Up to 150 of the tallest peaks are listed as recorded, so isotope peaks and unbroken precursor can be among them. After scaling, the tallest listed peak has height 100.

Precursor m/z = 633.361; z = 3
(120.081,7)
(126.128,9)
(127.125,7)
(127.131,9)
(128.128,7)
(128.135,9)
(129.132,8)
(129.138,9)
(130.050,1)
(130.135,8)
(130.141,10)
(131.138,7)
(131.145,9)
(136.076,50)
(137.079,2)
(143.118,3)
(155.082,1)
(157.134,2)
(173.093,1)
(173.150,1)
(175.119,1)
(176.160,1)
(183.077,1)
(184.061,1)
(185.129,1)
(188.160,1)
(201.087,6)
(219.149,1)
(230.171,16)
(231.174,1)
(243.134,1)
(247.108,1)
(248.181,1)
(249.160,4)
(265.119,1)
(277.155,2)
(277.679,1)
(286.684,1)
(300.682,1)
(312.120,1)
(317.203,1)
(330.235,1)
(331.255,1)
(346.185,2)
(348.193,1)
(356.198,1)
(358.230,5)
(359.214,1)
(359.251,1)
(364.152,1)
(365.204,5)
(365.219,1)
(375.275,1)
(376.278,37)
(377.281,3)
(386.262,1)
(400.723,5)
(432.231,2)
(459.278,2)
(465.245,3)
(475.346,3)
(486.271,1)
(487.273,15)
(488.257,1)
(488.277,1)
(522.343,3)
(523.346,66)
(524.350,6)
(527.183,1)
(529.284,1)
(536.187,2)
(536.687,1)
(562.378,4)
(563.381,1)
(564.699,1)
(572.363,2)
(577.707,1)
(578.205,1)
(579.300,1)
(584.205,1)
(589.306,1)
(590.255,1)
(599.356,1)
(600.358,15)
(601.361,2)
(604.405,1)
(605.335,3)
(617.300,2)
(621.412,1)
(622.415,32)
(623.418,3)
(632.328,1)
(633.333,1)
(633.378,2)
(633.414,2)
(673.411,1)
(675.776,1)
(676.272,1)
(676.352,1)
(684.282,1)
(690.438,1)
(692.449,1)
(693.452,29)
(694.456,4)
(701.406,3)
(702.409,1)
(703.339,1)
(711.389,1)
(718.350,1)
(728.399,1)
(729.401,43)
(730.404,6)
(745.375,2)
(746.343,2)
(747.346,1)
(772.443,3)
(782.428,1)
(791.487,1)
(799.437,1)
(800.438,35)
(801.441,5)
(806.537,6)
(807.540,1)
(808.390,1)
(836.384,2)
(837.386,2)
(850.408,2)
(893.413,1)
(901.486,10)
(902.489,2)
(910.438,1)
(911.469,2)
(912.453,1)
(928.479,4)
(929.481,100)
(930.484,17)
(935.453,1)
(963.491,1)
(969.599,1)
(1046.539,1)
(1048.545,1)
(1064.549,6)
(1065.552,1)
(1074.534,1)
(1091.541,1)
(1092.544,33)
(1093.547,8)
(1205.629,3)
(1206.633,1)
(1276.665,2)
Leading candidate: [TMT6plex]-QELEAEYLAVFK[TMT6plex]
Confidence in the match: very high
Formula: C83[13C]8H142N16[15N]2O25
Monoisotopic mass: 1897.0603 Da
Intensity explained: 87%
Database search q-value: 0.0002
Residues the ladder does not order: none
Assignments:
120.081	imm. F
126.128	reporter ion
127.125	reporter ion
127.131	reporter ion
128.128	reporter ion
128.135	reporter ion
129.132	reporter ion
129.138	reporter ion
130.135	reporter ion
130.141	reporter ion
131.138	reporter ion
131.145	reporter ion
136.076	imm. Y
137.079	imm. Y 13C
157.134	int(LA-CO)
173.093	int(EA-CO)
183.077	int(EA-H2O)
185.129	int(LA)
201.087	int(EA)
230.171	whole tag
231.174	whole tag 13C
243.134	int(EL)
249.160	int(YL-CO)
277.155	int(YL)
330.235	a1
348.193	int(YLA)
358.230	b1
359.251	y1-NH3
364.152	int(AEY)
376.278	y1
377.281	y1 13C
459.278	a2
487.273	b2
488.277	b2 13C
523.346	y2
524.350	y2 13C
572.363	a3
600.358	b3
601.361	b3 13C
604.405	y3-H2O
622.415	y3
623.418	y3 13C
693.452	y4
694.456	y4 13C
701.406	a4
702.409	a4 13C
711.389	b4-H2O
729.401	b4
730.404	b4 13C
772.443	a5
782.428	b5-H2O
800.438	b5
801.441	b5 13C
806.537	y5
807.540	y5 13C
901.486	a6
902.489	a6 13C
911.469	b6-H2O
912.453	b6-NH3
929.481	b6
930.484	b6 13C
969.599	y6
1064.549	a7
1065.552	a7 13C
1074.534	b7-H2O
1092.544	b7
1093.547	b7 13C
1205.629	b8
1206.633	b8 13C
1276.665	b9

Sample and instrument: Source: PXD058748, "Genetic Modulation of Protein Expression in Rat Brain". Organism: Rattus norvegicus. Sample conditions: material: whole brain. Protein digestion was performed with trypsin. The spectra come from Orbitrap Fusion, and fragmentation was by HCD.